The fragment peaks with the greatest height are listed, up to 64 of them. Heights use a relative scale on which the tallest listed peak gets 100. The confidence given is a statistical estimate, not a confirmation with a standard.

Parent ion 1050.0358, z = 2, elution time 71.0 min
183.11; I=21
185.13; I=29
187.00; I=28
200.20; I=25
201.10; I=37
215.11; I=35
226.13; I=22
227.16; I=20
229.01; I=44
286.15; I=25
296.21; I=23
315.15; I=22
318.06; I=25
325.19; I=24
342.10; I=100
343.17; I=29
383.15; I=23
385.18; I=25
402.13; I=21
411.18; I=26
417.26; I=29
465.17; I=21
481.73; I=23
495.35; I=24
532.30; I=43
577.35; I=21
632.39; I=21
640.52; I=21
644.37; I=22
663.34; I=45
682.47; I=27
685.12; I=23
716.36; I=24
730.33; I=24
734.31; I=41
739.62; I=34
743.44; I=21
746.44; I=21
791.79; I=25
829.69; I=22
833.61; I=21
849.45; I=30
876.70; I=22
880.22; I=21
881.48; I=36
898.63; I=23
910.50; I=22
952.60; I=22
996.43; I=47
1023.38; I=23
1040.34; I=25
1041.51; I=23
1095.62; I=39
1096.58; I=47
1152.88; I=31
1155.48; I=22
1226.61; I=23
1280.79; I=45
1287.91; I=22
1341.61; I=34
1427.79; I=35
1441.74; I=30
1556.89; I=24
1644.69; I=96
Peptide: GWGELEFGAGDLQGPLFGLK(+8.01), probability 75%
Ions assigned: 1280.79 is y13, 1095.62 is y10, 1427.79 is y14, 739.62 is y7, 1152.88 is y11, 682.47 is y6, 325.19 is y3, 1556.89 is y15, 644.37 is a6, 226.13 is b2-H2O, 402.13 is a4

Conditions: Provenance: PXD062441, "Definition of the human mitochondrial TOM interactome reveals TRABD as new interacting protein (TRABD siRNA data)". Biological source: Homo sapiens. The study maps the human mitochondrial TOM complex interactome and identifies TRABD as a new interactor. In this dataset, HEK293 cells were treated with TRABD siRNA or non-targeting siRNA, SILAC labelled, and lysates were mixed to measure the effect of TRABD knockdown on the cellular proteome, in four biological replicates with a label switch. SILAC-labelled HEK293 Flp-In T-REx cells, siRNA knockdown for 72 h, equal lysate amounts mixed, urea lysis, reduction/alkylation, tryptic in-solution digestion; Vanquish Neo UHPLC coupled to Orbitrap Ascend Tribrid. Sample conditions: strain: HEK293 Flp-In T-REx; material: whole cell lysate; medium: SILAC DMEM high glucose with 10% dialyzed FBS; time: 72 h after siRNA transfection; silac mix: TRABD siRNA versus non-targeting siRNA. Protein digestion was performed with trypsin. Mass spectrometer: Orbitrap Ascend. Fragmentation method: HCD. Fragment masses are of low resolution, good to about 0.5 m/z.